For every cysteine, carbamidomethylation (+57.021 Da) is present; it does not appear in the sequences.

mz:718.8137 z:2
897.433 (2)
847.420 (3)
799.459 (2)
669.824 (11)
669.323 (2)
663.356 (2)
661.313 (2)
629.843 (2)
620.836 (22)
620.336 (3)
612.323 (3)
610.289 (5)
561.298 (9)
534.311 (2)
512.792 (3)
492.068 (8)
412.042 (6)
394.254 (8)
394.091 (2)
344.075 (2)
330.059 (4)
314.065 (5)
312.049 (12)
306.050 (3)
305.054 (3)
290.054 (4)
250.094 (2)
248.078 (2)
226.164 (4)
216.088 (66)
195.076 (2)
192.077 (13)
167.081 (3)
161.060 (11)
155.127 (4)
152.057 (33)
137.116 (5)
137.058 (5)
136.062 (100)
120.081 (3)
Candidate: unassigned

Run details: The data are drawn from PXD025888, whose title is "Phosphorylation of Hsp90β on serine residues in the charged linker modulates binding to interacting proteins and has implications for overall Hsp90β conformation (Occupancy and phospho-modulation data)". The sample under study is from Homo sapiens. The measurements were made on Orbitrap Fusion.